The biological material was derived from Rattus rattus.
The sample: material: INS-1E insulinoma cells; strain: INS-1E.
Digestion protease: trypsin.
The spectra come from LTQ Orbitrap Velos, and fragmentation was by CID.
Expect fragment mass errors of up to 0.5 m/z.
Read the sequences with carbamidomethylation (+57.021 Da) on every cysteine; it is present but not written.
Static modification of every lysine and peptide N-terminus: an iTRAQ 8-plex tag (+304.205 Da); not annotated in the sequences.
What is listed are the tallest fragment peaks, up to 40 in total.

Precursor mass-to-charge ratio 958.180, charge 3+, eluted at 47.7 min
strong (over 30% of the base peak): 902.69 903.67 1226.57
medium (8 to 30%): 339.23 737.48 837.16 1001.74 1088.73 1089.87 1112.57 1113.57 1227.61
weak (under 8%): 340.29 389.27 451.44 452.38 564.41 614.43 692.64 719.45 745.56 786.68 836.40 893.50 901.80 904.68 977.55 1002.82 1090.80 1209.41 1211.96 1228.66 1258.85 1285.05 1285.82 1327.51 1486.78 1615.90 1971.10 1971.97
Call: EESSPDYNPYQGISVPLQLK
Match confidence: very strong, 99%
Alternatives: -
Modified residues: only the fixed ones | Cleavages seen: 12 of 19 | Order taken from the database: E1-S4, P5-Y7, P9-Y10, P16-L17
Fragment ions: 451.44 (y1) | 564.41 (y2) | 692.64 (y3) | 719.45 (b4-H2O) | 737.48 (b4) | 836.40 (b12(2+)) | 902.69 (y5) | 903.67 (y5 M+1) | 1001.74 (y6) | 1002.82 (y6 M+1) | 1088.73 (y7) | 1089.87 (y7 M+1) | 1112.57 (b7) | 1113.57 (b7 M+1) | 1226.57 (b8) | 1227.61 (b8 M+1) | 1258.85 (y9) | 1486.78 (b10) | 1971.10 (b15) | 1971.97 (b15 M+1)